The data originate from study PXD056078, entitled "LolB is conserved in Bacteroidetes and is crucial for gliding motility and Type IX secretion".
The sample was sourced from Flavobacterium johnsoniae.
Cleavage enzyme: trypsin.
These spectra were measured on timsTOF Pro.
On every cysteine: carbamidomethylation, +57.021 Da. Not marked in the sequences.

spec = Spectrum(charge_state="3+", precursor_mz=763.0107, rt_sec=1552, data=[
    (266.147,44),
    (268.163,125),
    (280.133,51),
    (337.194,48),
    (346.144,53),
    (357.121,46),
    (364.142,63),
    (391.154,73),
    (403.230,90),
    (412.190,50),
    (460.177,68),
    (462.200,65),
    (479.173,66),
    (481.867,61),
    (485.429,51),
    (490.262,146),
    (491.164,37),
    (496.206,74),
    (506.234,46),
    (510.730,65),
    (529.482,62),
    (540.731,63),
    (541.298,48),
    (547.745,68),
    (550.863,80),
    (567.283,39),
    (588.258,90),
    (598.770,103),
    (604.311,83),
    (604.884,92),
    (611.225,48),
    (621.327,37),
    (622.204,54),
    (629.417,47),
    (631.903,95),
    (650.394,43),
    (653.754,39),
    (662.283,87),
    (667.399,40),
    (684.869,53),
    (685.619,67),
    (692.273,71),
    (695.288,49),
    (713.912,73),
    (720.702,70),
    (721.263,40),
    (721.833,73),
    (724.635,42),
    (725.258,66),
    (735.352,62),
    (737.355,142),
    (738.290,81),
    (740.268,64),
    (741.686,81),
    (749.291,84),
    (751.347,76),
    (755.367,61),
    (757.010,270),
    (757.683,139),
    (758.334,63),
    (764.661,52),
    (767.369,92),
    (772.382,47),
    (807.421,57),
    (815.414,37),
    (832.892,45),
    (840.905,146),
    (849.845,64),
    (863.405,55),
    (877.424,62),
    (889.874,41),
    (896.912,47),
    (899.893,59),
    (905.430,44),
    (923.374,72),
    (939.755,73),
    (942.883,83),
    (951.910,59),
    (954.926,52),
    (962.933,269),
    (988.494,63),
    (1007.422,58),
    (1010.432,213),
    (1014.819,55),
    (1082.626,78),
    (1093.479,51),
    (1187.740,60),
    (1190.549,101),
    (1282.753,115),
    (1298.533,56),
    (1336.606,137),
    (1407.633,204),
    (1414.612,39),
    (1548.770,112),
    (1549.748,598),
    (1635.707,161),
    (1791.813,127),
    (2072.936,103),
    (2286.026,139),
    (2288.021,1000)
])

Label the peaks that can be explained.
y4 (403.230) | y5 +S (490.262) | y6 +N (604.311) | y7 +M (735.352) | y8 +Q (863.405) | y9 +M(+15.99) (1010.432) | y11^2 +VS (598.770) | y15 (1549.748) | y16^2 +M (840.905) | b4 (479.173) | b6 +QM (738.290) | b8^2 +GK (462.200) | b9^2 +P (510.730) | b11 +AV (1190.549) | b17^2 (942.883) | y10-NH3^2 (540.731) | y17-NH3 (1791.813) | b3-H2O (346.144) | b6-NH3 (721.263) | prec-H2O^3 (757.010) | int(PAV) (268.163)

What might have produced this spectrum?
- DTFDQMGKPAVSM(+15.99)QMNSQGAK | very likely, 95%

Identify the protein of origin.
Multifunctional fusion protein (secDF, Q5I6C2), residues 387 to 407 (other genes whose proteins hold it: 1).

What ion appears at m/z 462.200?
m/z 462.200: b8^2, the first 8 residues (DTFDQMGK), charge 2+.

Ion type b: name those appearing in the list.
b4, b6, b8, b9, b11 and b17.

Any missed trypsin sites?
There are none.